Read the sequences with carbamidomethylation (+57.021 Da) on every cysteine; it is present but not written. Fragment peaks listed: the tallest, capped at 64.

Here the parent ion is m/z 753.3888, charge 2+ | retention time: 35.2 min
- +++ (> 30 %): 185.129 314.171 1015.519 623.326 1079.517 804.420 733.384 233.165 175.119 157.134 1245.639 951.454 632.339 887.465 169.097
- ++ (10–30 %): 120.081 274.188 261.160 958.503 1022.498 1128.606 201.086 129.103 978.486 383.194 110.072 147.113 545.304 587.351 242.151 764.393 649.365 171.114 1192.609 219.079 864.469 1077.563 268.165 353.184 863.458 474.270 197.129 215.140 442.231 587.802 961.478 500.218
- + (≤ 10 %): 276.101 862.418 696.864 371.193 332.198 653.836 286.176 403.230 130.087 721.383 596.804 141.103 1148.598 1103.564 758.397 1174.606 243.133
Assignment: LAELGAM(+15.99)ATSAAEVR
Reliability: very strong, 99%
Other contenders: -
PTMs: oxidation on M7; Elemental formula: C62H108N18O23S; Precursor error: +5.0 ppm; Order not shown by the fragments: L1-A2
Labelled peaks: a2 at 157.134, internal LG at 171.114, y1 at 175.119, b2 at 185.129, internal AE at 201.086, internal EL-CO at 215.140, internal AM(+15.99) at 219.079, internal LGA at 242.151, internal EL at 243.133, y2 at 274.188, internal GAM(+15.99) at 276.101, a3 at 286.176, b3 at 314.171, internal AELG at 371.193, y3 at 403.230, y4 at 474.270, y5 at 545.304, y12-H2O^2 at 587.802, y12^2 at 596.804, y6 at 632.339, precursor-CH4SO^2 at 721.383, y7 at 733.384, y8 at 804.420, y9-CH4SO at 887.465, y9 at 951.454, y10-CH4SO at 958.503, y11-CH4SO at 1015.519, y10 at 1022.498, y11 at 1079.517, y12-CH4SO at 1128.606, y12 at 1192.609

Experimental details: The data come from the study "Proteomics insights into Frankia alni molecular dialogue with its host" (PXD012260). The sample was sourced from Frankia alni ACN14a. Sample details: strain: ACN14a. The proteins were cleaved with trypsin. Note that the instrument was Q Exactive.